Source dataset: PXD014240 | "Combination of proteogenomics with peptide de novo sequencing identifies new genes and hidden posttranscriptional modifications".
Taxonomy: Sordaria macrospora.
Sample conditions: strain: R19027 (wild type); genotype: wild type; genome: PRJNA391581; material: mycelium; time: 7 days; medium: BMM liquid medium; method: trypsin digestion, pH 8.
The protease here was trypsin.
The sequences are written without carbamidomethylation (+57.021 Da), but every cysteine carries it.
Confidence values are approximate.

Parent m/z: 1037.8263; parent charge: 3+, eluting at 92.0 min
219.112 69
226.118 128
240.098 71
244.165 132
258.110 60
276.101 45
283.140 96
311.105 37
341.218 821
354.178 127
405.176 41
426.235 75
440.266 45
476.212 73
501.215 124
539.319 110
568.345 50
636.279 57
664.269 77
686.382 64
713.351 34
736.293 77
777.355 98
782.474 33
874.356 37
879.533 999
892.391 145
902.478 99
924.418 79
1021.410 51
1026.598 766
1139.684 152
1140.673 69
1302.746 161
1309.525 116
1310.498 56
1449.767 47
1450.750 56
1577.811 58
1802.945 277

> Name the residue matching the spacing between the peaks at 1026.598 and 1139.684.
They sit 113.086 apart, and that matches leucine or isoleucine (L/I) (residue mass 113.084).

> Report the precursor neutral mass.
Neutral mass = 3 × (m/z − 1.00728) = 3110.457 Da.

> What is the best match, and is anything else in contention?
{"AFEQMEGVECGAPQGAM(ox)YLFPTINLPPK": 0.99}

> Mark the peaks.
219.112: b2
226.118: int(PQ)
240.098: int(EQ-H2O)
244.165: y2
258.110: int(EQ)
276.101: int(GAM(ox))
283.140: int(PQG)
311.105: int(M(ox)Y)
341.218: y3
354.178: int(GAPQ)
405.176: int(FEQ)
426.235: int(PTIN)
440.266: y8^2
476.212: b4
501.215: int(PQGAM(ox))
539.319: int(PTINL)
568.345: y5
736.293: b6
782.474: y7
879.533: y8
892.391: b8
1021.410: b9
1026.598: y9
1139.684: y10
1302.746: y11
1309.525: b12
1449.767: y12
1577.811: y14
1802.945: y16

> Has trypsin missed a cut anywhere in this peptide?
None were missed.

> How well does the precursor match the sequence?
Computed m/z 1037.8257, giving +0.6 ppm error.

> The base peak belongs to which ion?
For m/z 879.533, the assignment is y8: the last 8 residues (PTINLPPK), charge 1+.